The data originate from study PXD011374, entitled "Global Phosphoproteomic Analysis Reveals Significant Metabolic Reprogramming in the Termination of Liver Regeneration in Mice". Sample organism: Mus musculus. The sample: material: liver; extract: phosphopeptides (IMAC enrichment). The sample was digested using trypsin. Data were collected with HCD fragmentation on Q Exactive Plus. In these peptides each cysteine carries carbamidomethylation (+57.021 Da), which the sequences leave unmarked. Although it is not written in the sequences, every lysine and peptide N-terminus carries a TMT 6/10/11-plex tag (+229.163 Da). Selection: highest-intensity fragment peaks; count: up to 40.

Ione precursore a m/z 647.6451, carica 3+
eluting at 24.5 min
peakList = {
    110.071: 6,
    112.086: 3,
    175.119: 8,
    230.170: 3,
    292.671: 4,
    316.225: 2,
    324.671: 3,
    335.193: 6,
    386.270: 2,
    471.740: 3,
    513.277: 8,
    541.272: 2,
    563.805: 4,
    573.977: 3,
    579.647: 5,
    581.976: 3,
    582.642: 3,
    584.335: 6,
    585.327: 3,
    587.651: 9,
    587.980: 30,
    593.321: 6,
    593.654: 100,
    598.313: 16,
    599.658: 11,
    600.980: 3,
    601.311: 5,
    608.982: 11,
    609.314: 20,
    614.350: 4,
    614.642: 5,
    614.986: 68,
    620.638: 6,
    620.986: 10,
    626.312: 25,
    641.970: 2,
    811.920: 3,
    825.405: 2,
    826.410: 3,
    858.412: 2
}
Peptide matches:
#1 RM(+15.99)DS(+79.97)IAGSERPGPSR	0.90
#2 RM(+15.99)DSIAGS(+79.97)ERPGPSR	0.05
These differ only in where the modification sits.
Chemical formula: C72[13C]4H131N25[15N]O29PS
Calculated monoisotopic mass: 1939.9138 Da
Precursor mass error: -0.2 ppm
Explained intensity: 37%
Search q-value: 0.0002
From protein: 17S U2 SnRNP complex component HTATSF1 (Htatsf1, Q8BGC0)
Residues: 385-399
Taxon: Mus musculus
Order not shown by the fragments: M2-D3, I5-A6, G7-E9, P11-S14
Matched peaks (first sequence):
175.119 → y(1)
513.277 → y(5)
335.193 → y(6)++
471.740 → y(9)++
563.805 → y(11)++
386.270 → b(1)
324.671 → b(3)++
598.313 → y(12)-H3PO4++
584.335 → b(3)-CH4SO
614.986 → precursor-H3PO4+++
626.312 → precursor-CH4SO+++
641.970 → precursor-NH3+++
112.086 → imm R-NH3
230.170 → tag ion